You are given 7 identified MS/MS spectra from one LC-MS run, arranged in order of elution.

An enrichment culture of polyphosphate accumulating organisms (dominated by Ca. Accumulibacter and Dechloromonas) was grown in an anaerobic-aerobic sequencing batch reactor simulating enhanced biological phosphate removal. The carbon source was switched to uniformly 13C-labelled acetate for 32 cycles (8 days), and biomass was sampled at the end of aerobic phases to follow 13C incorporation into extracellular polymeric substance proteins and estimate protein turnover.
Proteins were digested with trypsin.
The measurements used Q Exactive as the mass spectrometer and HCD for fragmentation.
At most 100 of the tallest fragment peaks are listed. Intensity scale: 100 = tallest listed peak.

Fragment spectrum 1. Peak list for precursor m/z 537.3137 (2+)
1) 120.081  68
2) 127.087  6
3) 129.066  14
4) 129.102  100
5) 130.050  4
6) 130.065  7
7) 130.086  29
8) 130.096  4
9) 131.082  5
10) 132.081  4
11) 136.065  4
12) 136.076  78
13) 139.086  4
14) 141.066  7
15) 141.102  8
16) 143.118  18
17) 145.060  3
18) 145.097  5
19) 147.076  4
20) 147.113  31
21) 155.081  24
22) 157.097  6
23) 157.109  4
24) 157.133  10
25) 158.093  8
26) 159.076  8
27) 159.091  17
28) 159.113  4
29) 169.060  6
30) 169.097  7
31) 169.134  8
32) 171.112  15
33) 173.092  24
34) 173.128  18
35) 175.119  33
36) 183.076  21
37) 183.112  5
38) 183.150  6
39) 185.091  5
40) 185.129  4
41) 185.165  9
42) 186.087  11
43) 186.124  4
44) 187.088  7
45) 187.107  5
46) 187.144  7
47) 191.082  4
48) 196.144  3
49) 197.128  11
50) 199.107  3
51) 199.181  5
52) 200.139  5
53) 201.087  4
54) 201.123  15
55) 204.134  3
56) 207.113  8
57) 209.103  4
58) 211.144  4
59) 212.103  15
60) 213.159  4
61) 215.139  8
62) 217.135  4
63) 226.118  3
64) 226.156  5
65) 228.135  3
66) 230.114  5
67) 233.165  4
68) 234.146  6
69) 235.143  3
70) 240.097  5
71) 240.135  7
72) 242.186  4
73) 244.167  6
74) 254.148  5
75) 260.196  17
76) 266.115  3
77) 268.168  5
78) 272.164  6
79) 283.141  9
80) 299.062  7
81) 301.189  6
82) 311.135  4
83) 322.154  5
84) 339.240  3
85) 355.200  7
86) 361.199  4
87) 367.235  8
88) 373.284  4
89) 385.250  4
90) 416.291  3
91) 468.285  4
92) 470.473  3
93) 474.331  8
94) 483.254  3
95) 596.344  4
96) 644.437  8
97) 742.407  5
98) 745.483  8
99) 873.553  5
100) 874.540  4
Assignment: EAGATGITILK
Match confidence: 99%
Also possible: none
Elemental formula: C47H84N12O16; Matched intensity: 28%
Assignments: y1-H2O = 129.10, y1-NH3 = 130.09, y1 = 147.11, a2 = 173.09, b2-H2O = 183.08, b2 = 201.09, a3 = 230.11, b3-H2O = 240.10, y2-H2O = 242.19, y2 = 260.20, b4-H2O = 311.14, y3 = 373.28, y4 = 474.33, y6 = 644.44, y7 = 745.48, y9 = 873.55

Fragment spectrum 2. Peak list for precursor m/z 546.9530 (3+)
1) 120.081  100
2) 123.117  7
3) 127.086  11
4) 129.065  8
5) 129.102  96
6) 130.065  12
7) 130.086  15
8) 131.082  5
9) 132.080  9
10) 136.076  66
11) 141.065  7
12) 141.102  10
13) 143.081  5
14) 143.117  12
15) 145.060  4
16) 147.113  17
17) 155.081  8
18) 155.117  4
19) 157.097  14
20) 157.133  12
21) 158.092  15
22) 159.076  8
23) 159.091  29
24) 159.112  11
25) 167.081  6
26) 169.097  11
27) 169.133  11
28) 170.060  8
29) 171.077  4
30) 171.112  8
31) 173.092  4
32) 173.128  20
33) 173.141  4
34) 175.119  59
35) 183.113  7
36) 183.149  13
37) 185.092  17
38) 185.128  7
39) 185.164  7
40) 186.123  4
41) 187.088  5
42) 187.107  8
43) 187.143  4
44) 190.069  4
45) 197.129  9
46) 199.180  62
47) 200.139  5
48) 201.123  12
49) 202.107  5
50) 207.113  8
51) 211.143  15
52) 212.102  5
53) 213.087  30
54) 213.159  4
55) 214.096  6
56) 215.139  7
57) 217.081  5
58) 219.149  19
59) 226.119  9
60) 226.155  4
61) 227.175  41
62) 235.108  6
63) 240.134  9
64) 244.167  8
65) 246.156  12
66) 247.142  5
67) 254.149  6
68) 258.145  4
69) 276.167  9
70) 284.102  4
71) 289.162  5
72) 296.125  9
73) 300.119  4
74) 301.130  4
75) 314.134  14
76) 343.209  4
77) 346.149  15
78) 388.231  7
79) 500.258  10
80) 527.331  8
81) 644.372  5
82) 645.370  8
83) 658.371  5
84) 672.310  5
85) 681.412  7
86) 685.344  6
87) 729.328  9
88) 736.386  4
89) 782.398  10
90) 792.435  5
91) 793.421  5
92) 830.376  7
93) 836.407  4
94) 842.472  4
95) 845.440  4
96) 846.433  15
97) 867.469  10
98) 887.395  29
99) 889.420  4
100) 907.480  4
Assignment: LLLPDTVGTGGDSHTR
Match confidence: 99%
Also possible: none
Elemental formula: C69H115N21O25; Matched intensity: 23%
Assignments: y1-NH3 = 158.09, y1 = 175.12, a2 = 199.18, b2 = 227.18, TVG-H2O internal = 240.13, TVG internal = 258.15, y2 = 276.17, PDT-H2O internal = 296.13, PDT internal = 314.13, y4 = 500.26, y6 = 672.31, y7 = 729.33, y8 = 830.38, y9 = 887.40

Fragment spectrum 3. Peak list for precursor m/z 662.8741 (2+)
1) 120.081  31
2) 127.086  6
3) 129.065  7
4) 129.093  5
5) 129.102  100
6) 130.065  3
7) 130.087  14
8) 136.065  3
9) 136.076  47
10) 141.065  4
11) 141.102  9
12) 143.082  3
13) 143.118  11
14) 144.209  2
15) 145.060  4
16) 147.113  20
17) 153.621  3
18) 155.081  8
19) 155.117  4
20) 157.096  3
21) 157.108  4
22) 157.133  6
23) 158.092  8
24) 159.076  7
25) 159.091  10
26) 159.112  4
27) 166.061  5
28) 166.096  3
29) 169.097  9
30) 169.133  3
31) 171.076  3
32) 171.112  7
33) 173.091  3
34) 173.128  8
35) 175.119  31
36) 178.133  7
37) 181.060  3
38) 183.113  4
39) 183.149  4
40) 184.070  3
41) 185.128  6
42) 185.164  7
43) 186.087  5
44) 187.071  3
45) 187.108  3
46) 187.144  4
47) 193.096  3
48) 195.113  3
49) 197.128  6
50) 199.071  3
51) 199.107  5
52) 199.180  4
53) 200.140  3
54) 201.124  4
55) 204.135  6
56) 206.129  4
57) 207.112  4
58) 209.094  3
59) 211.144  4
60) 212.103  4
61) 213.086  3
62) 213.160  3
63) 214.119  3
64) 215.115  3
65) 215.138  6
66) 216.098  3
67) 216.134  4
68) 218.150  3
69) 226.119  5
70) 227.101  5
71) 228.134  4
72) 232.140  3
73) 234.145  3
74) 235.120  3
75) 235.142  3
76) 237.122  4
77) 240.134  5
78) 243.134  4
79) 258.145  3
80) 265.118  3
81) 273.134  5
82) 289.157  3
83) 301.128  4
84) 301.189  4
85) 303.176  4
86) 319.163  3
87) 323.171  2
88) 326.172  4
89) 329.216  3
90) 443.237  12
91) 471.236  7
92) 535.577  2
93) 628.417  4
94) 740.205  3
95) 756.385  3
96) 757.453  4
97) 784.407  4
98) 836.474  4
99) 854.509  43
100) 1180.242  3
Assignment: LGYHPEVILAGR
Match confidence: 98%
Also possible: none
Elemental formula: C61H97N17O16; Matched intensity: 28%
Assignments: immonium Y = 136.08, a2 = 143.12, y1-H2O = 157.11, y1-NH3 = 158.09, b2 = 171.11, y1 = 175.12, y2-NH3 = 215.12, y2 = 232.14, y3 = 303.18, PEV internal = 326.17, a4 = 443.24, b4 = 471.24, y6 = 628.42, y7 = 757.45, y8 = 854.51

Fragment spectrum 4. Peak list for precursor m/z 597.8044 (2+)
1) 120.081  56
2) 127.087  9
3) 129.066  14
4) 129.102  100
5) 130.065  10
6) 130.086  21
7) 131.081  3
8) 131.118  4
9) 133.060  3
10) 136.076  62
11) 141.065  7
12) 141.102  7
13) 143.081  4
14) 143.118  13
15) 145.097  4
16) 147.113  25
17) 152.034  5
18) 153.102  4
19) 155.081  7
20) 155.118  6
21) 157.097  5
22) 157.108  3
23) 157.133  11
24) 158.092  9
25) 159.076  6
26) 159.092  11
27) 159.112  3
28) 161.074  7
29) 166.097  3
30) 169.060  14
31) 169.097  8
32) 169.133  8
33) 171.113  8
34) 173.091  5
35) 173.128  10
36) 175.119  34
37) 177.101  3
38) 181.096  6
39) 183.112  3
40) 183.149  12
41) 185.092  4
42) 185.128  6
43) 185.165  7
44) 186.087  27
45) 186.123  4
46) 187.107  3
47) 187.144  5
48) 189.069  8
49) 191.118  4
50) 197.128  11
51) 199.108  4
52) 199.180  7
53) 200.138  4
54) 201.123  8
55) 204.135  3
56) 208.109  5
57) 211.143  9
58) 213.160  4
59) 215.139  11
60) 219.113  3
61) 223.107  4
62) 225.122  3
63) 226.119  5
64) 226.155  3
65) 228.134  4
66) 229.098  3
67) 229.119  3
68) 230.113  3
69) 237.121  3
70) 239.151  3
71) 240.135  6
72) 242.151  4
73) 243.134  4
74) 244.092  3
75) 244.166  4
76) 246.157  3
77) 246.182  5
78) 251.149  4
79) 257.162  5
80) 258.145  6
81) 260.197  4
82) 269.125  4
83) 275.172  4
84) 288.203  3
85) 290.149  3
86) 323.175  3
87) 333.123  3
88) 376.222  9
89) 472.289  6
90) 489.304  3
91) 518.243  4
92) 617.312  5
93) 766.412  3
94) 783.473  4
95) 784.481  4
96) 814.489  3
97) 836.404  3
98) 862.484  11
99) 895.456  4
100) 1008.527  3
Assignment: GQM(ox)PMAFAVVK
Match confidence: 90%
Also possible: none
Elemental formula: C53H87N13O14S2; Matched intensity: 34%
Assignments: immonium F = 120.08, y1-H2O = 129.10, y1-NH3 = 130.09, y1 = 147.11, a2 = 158.09, b2-NH3 = 169.06, b2 = 186.09, y2 = 246.18, b3-CH4SO = 269.13, AFA internal = 290.15, b3 = 333.12, PMAFA internal = 518.24, PMAFAV internal = 617.31, y8 = 862.48

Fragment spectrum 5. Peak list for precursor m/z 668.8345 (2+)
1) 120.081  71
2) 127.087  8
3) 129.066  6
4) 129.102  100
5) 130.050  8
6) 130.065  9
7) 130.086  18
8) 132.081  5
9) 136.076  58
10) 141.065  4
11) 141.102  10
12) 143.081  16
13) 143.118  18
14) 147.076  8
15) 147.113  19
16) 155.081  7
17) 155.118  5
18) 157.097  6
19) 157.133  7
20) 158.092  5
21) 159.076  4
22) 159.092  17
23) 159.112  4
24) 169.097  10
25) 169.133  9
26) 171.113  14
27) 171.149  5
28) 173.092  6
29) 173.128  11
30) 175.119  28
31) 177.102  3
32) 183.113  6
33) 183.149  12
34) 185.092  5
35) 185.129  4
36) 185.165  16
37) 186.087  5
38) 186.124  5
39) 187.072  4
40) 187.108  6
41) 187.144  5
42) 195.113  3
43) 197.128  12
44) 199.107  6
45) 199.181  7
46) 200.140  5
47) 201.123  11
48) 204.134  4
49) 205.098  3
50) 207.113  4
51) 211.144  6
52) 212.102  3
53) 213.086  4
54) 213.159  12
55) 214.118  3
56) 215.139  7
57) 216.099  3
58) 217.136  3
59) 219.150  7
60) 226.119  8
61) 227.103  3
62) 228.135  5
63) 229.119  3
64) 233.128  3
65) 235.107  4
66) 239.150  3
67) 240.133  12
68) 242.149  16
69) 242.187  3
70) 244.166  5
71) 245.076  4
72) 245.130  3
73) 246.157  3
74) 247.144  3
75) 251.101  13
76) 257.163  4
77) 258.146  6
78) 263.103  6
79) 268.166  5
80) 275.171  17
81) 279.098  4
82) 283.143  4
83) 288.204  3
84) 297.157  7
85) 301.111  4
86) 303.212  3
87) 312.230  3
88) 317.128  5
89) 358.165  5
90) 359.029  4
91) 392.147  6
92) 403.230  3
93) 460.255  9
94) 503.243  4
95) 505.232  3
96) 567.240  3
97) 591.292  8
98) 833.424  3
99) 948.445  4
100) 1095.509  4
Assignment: AAVFDELMGQKQ
Match confidence: 99%
Also possible: none
Elemental formula: C58H93N15O19S; Matched intensity: 21%
Assignments: immonium F = 120.08, y1-H2O = 129.07, y1-NH3 = 130.05, b2 = 143.08, y1 = 147.08, b3 = 242.15, y2-H2O = 257.16, y2-NH3 = 258.15, y2 = 275.17, y3 = 403.23, y4 = 460.26, y5 = 591.29, y7 = 833.42, y8 = 948.45, y9 = 1095.51

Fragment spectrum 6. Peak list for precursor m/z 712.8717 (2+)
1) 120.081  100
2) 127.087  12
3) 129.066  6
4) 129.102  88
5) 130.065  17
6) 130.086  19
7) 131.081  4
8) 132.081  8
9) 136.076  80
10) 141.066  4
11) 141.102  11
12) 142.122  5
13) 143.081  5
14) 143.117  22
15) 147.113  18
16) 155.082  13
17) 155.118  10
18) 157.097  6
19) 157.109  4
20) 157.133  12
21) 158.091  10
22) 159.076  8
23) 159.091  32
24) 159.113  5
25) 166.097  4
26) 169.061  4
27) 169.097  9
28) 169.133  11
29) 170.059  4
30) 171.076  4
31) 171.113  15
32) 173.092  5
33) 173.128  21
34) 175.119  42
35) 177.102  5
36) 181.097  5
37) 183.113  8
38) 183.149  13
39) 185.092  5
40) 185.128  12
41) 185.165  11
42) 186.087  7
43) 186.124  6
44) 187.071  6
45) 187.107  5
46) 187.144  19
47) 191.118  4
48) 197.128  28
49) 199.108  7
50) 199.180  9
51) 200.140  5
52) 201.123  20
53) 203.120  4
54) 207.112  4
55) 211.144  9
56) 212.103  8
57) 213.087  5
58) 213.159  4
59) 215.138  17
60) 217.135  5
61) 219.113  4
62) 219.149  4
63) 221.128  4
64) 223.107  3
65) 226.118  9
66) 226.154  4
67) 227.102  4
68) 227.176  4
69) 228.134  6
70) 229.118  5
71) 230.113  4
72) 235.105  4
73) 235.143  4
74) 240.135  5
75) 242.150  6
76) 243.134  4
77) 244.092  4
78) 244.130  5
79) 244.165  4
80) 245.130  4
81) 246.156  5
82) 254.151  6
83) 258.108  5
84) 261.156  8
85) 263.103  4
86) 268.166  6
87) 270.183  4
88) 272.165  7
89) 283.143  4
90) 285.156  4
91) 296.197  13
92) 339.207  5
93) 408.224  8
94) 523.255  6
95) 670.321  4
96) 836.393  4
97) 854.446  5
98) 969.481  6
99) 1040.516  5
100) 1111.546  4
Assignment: ITVAADALFDFNK
Match confidence: 99%
Also possible: none
Elemental formula: C66H101N15O20; Matched intensity: 35%
Assignments: immonium F = 120.08, y1-H2O = 129.10, y1-NH3 = 130.09, y1 = 147.11, a2 = 187.14, b2-H2O = 197.13, b2 = 215.14, VAA internal = 242.15, y2-NH3 = 244.13, AAD internal = 258.11, y2 = 261.16, b3-H2O = 296.20, y3 = 408.22, y4 = 523.26, y5 = 670.32, y7 = 854.45, y8 = 969.48, y9 = 1040.52, y10 = 1111.55

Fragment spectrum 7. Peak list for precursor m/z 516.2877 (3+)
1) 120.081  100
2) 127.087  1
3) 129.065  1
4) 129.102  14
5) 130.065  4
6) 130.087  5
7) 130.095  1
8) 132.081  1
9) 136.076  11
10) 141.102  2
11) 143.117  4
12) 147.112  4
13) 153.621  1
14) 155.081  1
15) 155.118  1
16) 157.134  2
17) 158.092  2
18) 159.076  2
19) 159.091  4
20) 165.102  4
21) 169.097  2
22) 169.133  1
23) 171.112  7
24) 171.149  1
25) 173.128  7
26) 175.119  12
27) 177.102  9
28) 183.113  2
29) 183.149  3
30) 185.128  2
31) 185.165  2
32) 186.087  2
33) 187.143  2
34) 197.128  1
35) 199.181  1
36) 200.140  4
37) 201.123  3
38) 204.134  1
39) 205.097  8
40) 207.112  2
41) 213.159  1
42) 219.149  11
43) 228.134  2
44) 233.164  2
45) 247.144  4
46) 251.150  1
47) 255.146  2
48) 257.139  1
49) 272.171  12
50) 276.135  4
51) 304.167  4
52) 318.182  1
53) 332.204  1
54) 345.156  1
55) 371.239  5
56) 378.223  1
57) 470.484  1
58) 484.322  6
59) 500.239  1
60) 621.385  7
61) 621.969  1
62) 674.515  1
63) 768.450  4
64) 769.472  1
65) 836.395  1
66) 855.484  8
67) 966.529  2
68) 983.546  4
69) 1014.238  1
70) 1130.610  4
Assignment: IGFVFQSFHLVPR
Match confidence: 99%
Also possible: none
Elemental formula: C76H111N19O16; Matched intensity: 67%
Assignments: immonium F = 120.08, a2 = 143.12, y1-NH3 = 158.09, VP-CO internal = 169.13, b2 = 171.11, y1 = 175.12, GF-CO internal = 177.10, LV-CO internal = 185.17, VP internal = 197.13, GF internal = 205.10, LV internal = 213.16, FV-CO internal = 219.15, FV internal = 247.14, HL internal = 251.15, y2-NH3 = 255.15, y2 = 272.17, FQ internal = 276.14, GFV internal = 304.17, b3 = 318.18, y3 = 371.24, y4 = 484.32, y5 = 621.39, y6 = 768.45, y7 = 855.48, y8-NH3 = 966.53, y8 = 983.55, y9 = 1130.61